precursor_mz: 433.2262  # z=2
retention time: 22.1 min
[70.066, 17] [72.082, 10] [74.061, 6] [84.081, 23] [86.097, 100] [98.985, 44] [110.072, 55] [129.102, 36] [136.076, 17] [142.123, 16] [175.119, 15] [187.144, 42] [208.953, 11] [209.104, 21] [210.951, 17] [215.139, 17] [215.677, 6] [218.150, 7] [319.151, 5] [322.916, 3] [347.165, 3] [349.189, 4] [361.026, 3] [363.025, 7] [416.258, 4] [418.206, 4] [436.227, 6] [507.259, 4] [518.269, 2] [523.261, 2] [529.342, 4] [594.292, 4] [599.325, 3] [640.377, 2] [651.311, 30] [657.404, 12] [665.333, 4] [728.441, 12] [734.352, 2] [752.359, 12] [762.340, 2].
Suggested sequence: LTGSASMAK
Probability correct: 0.99
Error: +0.4 ppm
Backbone bonds with an ion: 7 of 8
Taxon: Mus musculus
Neutral mass: 864.438 Da
Residues the ladder does not order: A8-K9
Fragment matches: 74.061 T immonium, 84.081 K-NH3 immonium, 86.097 L/I immonium, 129.102 y1-H2O, 187.144 a2, 215.139 b2, 218.150 y2, 349.189 y3, 418.206 y4-H2O, 436.227 y4, 507.259 y5, 594.292 y6, 651.311 y7, 734.352 y8-H2O, 752.359 y8

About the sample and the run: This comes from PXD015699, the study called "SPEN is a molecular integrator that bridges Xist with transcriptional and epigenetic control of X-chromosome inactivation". The analysed material came from Mus musculus. Recorded for this sample: material: nuclear extract; extract: GFP-trap immunoprecipitate. enzyme=trypsin. Spectra were recorded on Q Exactive HF-X using HCD fragmentation.